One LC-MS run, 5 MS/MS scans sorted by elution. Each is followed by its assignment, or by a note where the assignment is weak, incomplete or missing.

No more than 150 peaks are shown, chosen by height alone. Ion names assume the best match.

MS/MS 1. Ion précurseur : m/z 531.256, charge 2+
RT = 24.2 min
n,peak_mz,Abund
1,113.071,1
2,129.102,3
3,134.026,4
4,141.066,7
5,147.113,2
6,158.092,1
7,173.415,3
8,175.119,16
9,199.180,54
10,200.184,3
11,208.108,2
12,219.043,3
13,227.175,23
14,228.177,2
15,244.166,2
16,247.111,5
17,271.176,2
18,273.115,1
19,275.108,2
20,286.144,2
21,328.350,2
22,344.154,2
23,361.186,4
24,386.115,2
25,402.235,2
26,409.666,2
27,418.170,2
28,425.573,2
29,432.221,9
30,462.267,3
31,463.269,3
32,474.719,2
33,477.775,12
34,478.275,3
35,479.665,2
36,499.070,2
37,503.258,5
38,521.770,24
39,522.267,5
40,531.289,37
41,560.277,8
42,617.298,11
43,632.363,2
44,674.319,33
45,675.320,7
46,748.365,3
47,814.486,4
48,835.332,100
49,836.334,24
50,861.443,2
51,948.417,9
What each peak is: 175.12 -> y1+ +R, 361.19 -> y3+ +AD, 432.22 -> y4+ +A, 503.26 -> y5+ +A, 560.28 -> y6+ +G, 617.30 -> y7+ +G, 674.32 -> y8+ +G, 835.33 -> y9+ +C[+58.0055], 418.17 -> y9++, 948.42 -> y10+ +L, 227.18 -> b2+ +LL, 158.09 -> y1-NH3+, 273.12 -> y2-NH3+, 344.15 -> y3-NH3+, 199.18 -> a2+, 219.04 -> int(C[+58.0055]G), 200.18 -> a2+ iso1, 228.18 -> b2+ iso1, 675.32 -> y8+ iso1, 836.33 -> y9+ iso1
Possible identities:
1. LLC[+58.0055]GGGAAADR: very likely, 90%

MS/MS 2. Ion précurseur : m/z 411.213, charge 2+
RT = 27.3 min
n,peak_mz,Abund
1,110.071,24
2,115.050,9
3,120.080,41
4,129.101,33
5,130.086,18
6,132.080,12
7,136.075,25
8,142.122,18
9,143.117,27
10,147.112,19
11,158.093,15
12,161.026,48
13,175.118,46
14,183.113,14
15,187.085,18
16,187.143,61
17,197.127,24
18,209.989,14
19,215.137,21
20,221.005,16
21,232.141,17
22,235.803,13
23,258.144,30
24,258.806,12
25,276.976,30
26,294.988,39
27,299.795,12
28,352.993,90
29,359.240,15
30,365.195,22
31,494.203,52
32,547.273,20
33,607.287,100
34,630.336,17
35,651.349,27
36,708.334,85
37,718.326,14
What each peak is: 175.12 -> y1+ +R, 232.14 -> y2+ +G, 494.20 -> y4+ +TC[+58.0055], 607.29 -> y5+ +L, 708.33 -> y6+ +T, 215.14 -> b2+ +IT, 158.09 -> y1-NH3+, 197.13 -> b2-H2O+, 187.14 -> a2+
Possible identities:
1. ITLTC[+58.0055]GR: very likely, 90%

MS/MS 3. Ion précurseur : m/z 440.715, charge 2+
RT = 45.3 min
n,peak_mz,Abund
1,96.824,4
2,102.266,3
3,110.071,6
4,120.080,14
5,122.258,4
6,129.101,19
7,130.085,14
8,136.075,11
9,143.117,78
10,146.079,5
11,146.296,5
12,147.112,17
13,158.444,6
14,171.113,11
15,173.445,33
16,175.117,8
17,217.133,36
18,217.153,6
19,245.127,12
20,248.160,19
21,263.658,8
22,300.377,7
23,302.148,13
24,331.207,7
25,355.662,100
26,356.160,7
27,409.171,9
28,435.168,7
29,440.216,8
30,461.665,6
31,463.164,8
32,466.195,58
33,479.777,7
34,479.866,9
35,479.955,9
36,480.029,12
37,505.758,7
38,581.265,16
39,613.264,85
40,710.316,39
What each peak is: 147.11 -> y1+ +K, 248.16 -> y2+ +T, 409.17 -> y3+ +C[+58.0055], 466.20 -> y4+ +G, 613.26 -> y5+ +F, 710.32 -> y6+ +P, 355.66 -> y6++, 171.11 -> b2+ +GL, 129.10 -> y1-H2O+, 130.09 -> y1-NH3+, 143.12 -> a2+, 217.13 -> int(PF-CO), 245.13 -> int(PF), 302.15 -> int(PFG), 463.16 -> int(PFGC[+58.0055]), 120.08 -> Imm-F, 356.16 -> y6++ iso1
Possible identities:
1. GLPFGC[+58.0055]TK: very likely, 90%

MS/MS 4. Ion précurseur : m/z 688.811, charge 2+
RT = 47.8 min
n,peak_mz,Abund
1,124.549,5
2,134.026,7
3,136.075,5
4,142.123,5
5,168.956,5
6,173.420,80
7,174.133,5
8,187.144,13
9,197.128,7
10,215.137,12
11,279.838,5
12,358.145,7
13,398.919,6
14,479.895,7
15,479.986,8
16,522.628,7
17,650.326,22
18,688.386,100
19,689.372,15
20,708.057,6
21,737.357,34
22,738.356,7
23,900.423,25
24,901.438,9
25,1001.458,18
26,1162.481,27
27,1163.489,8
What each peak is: 650.33 -> y6+, 737.36 -> y7+ +S, 900.42 -> y8+ +Y, 1001.46 -> y9+ +T, 1162.48 -> y10+ +C[+58.0055], 215.14 -> b2+ +LT, 197.13 -> b2-H2O+, 358.15 -> b3-H2O+, 187.14 -> a2+, 136.08 -> Imm-Y, 738.36 -> y7+ iso1, 1163.49 -> y10+ iso1
Possible identities:
1. LTC[+58.0055]TYSGFSSPR: very likely, 90%

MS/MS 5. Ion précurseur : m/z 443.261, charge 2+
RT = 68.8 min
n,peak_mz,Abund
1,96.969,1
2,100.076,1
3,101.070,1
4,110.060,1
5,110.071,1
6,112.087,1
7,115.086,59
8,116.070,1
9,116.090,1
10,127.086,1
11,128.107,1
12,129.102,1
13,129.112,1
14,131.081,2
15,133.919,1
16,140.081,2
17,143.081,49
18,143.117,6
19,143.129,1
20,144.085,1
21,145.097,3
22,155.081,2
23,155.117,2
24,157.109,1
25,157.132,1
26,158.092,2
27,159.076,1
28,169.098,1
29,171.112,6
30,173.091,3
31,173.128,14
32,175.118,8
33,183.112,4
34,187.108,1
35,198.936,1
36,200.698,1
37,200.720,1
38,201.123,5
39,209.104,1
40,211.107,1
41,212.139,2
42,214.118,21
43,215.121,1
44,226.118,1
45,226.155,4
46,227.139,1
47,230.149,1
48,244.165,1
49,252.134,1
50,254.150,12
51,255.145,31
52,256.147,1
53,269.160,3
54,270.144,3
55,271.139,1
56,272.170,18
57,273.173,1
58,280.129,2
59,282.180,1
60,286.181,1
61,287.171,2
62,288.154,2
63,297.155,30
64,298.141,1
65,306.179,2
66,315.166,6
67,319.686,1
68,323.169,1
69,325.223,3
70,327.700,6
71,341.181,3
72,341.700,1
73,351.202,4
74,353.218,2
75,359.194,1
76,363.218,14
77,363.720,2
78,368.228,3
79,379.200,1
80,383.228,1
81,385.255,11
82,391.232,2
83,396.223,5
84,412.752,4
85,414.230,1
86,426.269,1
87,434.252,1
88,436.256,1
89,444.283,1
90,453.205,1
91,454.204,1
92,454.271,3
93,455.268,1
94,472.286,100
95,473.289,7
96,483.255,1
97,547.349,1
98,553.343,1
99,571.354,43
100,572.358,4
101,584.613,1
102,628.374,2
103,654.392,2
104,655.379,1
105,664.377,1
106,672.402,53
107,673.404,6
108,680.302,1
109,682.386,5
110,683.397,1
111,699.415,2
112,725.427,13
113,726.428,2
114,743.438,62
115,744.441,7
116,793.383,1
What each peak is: 175.12 -> y1+ +R, 272.17 -> y2+ +P, 385.26 -> y3+ +L, 472.29 -> y4+ +S, 571.35 -> y5+ +V, 286.18 -> y5++, 699.42 -> y6+ +Q, 187.11 -> b2+ +VS, 315.17 -> b3+ +Q, 414.23 -> b4+ +V, 157.11 -> y1-H2O+, 158.09 -> y1-NH3+, 255.15 -> y2-NH3+, 368.23 -> y3-NH3+, 454.27 -> y4-H2O+, 553.34 -> y5-H2O+, 682.39 -> y6-NH3+, 341.70 -> y6-NH3++, 169.10 -> b2-H2O+, 297.16 -> b3-H2O+, 298.14 -> b3-NH3+, 396.22 -> b4-H2O+, 483.26 -> b5-H2O+, 287.17 -> a3+, 434.25 -> precursor-H2O++, 173.13 -> int(SL-CO), 183.11 -> int(SL-H2O), 201.12 -> int(SL), 101.07 -> Imm-Q, 112.09 -> Imm-R-NH3, 129.11 -> Imm-R, 256.15 -> y2-NH3+ iso1, 273.17 -> y2+ iso1, 473.29 -> y4+ iso1, 572.36 -> y5+ iso1
Possible identities:
1. VSQVSLPR: likely, 75%

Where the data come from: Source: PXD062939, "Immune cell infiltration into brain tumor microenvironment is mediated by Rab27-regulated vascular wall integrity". The biological source of the sample is Mus musculus. The study asks how the small GTPase Rab27 shapes brain vascular integrity and immune cell entry into brain tumors. CD31-positive endothelial cells were sorted from brains of Rab27a/b double heterozygous and double knockout mice, from normal brain and from GL261 glioma tumors, and compared by label-free proteomics. The sample: genotype: Rab27a/b double heterozygous; time: 3 months of age. The digest was prepared with trypsin. For these measurements the instrument was Orbitrap Fusion.